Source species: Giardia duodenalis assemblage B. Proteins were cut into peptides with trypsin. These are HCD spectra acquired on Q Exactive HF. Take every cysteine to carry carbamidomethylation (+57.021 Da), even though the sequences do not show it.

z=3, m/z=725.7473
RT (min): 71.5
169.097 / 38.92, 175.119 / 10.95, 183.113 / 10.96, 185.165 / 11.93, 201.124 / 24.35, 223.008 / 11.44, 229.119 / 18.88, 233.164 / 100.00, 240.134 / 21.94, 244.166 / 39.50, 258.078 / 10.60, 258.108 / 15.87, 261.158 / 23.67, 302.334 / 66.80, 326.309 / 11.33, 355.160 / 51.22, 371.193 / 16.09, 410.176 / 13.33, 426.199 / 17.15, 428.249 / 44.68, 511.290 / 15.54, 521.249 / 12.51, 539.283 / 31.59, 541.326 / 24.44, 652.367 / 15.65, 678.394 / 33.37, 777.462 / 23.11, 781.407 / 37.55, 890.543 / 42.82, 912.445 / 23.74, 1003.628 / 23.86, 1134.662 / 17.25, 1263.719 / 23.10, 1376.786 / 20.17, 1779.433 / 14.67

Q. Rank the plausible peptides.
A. FLPAADALLEMIIVHLPSPK - 99%

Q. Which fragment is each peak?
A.
mz,ion
169.097,int PA
233.164,a2
240.134,int PAA
244.166,y2
258.108,int AAD
261.158,b2
355.160,int PAAD
371.193,int ADAL
426.199,int PAADA
428.249,y4
539.283,int PAADAL
541.326,y5
678.394,y6
777.462,y7
890.543,y8
1003.628,y9
1134.662,y10
1263.719,y11
1376.786,y12

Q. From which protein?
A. Protein Translation Elongation factor 2 (EF-2) (QR46_1356, A0A132NX19), residues 375 to 394.

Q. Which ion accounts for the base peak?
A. The peak at m/z 233.164 is assigned to a2, which represents the first 2 residues (FL), charge 1+, minus CO.

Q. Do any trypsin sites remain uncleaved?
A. Missed cleavages: none.